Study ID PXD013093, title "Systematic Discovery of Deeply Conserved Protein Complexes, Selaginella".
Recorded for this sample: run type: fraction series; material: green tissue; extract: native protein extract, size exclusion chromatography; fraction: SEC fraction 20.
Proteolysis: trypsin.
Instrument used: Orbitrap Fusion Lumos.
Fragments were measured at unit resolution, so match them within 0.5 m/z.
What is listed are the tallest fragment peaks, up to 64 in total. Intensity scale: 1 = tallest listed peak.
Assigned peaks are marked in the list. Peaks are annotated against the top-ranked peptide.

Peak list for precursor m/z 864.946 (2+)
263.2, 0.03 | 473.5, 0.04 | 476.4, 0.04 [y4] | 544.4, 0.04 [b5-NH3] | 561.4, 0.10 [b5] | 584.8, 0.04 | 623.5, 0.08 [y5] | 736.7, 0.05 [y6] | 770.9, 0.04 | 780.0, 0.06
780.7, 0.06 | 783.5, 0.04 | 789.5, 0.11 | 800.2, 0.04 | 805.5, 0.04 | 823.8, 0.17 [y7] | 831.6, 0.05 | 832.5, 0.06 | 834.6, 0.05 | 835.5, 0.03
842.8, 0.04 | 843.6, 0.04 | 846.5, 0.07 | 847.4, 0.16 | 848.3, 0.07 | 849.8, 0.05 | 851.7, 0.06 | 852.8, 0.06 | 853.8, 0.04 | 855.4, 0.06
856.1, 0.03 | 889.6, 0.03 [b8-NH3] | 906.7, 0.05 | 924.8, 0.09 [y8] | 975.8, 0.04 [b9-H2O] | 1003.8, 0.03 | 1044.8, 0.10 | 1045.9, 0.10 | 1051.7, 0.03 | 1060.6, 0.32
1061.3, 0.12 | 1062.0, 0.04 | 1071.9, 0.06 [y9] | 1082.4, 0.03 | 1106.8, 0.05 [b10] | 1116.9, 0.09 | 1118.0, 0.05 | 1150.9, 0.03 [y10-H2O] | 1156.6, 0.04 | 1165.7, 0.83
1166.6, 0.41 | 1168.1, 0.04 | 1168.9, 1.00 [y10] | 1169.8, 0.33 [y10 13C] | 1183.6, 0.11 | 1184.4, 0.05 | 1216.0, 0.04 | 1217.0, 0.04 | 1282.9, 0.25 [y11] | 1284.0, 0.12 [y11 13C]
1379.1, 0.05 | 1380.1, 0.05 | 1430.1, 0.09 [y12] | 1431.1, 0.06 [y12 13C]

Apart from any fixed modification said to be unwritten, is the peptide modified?
No modifications to list.

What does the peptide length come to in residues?
15 amino acid residues.

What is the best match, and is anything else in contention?
AVEFNPFTSIFDTLK (0.99)

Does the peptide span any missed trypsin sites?
None present.

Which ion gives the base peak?
The peak at m/z 1168.9 is the ion y10, which here means the last 10 residues (PFTSIFDTLK), charge 1+.